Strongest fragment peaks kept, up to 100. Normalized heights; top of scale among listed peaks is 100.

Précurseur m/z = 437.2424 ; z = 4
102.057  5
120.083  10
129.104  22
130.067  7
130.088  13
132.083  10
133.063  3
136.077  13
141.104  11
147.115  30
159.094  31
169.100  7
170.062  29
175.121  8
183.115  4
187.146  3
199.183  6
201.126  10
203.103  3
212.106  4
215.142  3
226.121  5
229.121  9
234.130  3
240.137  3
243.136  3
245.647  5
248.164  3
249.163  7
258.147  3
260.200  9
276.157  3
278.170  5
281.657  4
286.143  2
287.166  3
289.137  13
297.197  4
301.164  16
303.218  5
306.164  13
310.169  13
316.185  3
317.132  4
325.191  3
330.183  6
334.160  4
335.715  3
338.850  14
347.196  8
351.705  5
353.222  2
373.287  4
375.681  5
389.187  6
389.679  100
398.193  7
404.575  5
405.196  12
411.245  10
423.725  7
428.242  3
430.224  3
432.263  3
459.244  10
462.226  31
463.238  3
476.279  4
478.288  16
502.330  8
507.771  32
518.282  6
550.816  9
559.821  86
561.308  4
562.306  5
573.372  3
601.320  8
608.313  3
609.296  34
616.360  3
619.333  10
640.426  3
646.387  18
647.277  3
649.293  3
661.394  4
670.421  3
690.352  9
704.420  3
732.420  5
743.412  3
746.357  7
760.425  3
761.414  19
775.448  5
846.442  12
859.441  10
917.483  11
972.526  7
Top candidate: RTM[+15.9949]ITLPAGVEEEKR, probability 0.99
Modified residues: oxidation on M3
Monoisotopic mass: 1744.9142 Da
Error: +15.1 ppm
Explained intensity: 20%
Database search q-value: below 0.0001
Protein: Cyclic di-AMP binding protein CbpA (cbpA, A0A2R7ZVN0)
Protein positions: 175-189
Observed mass: 1744.940 Da
Order taken from the database: R1-M3, G9-V10
Assignments: 102.057 -> immonium E | 175.121 -> y1 | 203.103 -> b3(2+) | 301.164 -> b5-H2O(2+) | 303.218 -> y2 | 310.169 -> b5(2+) | 338.850 -> y9(3+) | 405.196 -> b3 | 423.725 -> y7(2+) | 432.263 -> y3 | 459.244 -> y8(2+) | 507.771 -> y9(2+) | 518.282 -> b4 | 561.308 -> y4 | 601.320 -> b5-H2O | 619.333 -> b5 | 690.352 -> y5 | 704.420 -> a6 | 732.420 -> b6 | 846.442 -> y7 | 917.483 -> y8

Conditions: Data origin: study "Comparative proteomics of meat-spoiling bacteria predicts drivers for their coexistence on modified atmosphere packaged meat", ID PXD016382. Experimental condition: material: bacterial cells; medium: meat simulation medium; time: exponential growth phase. The protease here was trypsin. The measurements used Q Exactive HF-X as the mass spectrometer and HCD for fragmentation.